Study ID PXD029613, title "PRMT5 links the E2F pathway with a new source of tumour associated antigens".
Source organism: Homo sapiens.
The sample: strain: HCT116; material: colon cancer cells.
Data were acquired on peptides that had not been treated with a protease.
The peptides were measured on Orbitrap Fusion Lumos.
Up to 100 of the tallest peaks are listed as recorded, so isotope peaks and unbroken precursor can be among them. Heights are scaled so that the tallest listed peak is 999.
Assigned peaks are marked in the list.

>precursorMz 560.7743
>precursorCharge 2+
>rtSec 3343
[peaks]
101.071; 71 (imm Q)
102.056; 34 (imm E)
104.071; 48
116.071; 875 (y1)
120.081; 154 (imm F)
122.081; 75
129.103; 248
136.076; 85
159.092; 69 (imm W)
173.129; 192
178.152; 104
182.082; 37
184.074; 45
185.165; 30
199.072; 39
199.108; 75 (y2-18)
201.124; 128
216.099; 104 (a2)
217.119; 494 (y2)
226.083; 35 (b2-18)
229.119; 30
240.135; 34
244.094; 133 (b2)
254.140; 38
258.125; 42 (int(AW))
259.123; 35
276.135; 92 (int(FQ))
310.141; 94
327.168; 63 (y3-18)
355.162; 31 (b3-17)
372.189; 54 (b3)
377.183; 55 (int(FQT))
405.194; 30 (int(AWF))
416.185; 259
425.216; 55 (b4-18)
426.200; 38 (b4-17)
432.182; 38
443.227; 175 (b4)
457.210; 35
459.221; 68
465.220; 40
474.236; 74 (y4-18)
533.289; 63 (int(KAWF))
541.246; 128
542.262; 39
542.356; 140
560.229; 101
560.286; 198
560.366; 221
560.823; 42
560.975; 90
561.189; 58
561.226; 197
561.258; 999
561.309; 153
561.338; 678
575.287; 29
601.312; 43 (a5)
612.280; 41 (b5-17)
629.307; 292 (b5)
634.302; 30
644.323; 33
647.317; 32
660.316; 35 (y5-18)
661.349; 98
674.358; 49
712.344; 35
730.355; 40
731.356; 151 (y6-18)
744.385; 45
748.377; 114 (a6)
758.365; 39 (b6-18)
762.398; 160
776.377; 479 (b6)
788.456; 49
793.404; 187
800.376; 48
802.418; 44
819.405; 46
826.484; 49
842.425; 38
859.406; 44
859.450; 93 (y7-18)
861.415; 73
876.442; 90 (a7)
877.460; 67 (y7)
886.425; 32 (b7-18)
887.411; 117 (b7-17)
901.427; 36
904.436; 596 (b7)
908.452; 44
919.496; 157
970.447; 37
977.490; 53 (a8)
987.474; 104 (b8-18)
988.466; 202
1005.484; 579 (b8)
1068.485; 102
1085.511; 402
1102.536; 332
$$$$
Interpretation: NEKAWFQTP 0.99
Modifications: none | Precursor error: -0.8 ppm | Backbone bonds with an ion: 7 of 8 | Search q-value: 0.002